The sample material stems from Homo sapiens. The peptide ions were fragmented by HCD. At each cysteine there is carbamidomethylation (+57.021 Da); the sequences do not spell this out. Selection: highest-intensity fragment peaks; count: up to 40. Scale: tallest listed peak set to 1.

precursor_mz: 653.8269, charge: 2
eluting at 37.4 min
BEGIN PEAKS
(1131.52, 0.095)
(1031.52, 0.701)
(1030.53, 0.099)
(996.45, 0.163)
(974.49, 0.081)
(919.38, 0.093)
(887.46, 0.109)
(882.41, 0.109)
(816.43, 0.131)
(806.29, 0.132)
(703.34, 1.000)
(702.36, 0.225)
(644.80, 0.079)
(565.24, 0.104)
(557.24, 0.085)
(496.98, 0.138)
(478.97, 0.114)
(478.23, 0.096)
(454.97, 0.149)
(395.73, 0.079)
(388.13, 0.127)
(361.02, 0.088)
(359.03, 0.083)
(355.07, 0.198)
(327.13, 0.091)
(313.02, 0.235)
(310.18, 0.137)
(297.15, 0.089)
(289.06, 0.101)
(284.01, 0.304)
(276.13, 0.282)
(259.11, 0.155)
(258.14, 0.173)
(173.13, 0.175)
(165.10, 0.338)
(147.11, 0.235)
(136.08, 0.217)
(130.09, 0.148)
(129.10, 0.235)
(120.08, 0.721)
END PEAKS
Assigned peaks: y6 (703.34), imm. F (120.08), b2 (276.13), y1 (147.11), y1-H2O (129.10), y2-H2O (258.14), b2-NH3 (259.11), y1-NH3 (130.09), y7 (816.43), y8 (887.46), y4 (478.23), internal-PQA (297.15), internal-PQAMQ(+0.98) (557.24), y9 (974.49)
Top hit: FQGSAIPQAMQ(+0.98)K
Confidence in the match: probable
Alternatives: FQGSAIPQ(+0.98)AMQK, outside chance
Formula: C57H91N15O18S | Matched intensity: 45% | Bonds covered: 7 of 11 | Protein match: Prostaglandin reductase 3 (PTGR3, Q8N4Q0) | Observed mass: 1305.639 Da | Stretches of unproven order: F1-Q2, P7-Q8, A9-Q11